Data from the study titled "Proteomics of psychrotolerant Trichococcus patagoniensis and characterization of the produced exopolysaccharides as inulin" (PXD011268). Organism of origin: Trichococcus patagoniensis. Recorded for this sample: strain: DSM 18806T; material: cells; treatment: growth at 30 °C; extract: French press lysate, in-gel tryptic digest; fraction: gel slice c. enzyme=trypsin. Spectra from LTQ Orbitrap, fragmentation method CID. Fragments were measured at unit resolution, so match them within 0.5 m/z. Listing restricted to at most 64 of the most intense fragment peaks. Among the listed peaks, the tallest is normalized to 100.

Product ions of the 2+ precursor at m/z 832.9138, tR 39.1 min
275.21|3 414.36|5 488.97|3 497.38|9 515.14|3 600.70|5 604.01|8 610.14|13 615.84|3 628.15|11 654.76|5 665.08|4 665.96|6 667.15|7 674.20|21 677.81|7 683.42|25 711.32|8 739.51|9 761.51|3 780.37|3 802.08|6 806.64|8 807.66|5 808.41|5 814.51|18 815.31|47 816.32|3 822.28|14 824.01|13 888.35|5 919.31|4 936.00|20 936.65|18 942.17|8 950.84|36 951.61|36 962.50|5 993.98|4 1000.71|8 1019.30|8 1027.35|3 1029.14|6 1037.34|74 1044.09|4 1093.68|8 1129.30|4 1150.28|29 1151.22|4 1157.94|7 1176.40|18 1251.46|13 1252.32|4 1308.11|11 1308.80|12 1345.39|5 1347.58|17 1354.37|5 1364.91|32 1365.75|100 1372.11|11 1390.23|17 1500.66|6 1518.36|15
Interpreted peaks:
- y2, 275.21
- y4, 488.97
- y5, 604.01
- y6, 822.28
- y8, 1037.34
- y9, 1150.28
- y10, 1251.46
- y11, 1308.80
- y11^2+, 654.76
- y12, 1365.75
- y12^2+, 683.42
- b5, 515.14
- b6, 628.15
- b10, 1176.40
- b13, 1518.36
- y7-NH3, 919.31
- y8-H2O, 1019.30
- y12-H2O, 1347.58
- y12-H2O^2+, 674.20
- b6-H2O, 610.14
- b7-H2O, 711.32
- b13-H2O, 1500.66
- a8, 815.31
- parent-H2O^2+, 824.01
- y9 M+1, 1151.22
- y10 M+1, 1252.32
Best match: WLGGTLTNW[Dioxidation]DTIQK
Chance of being right: 90%
Molecular formula: C75H113N19O24; Mass error: -4.5 ppm; Share of listed intensity explained: 57%; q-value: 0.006; From protein: Small ribosomal subunit protein uS2 (rpsB, A0A2T5IKB4); Position in protein: 96-109; Observed mass: 1663.813 Da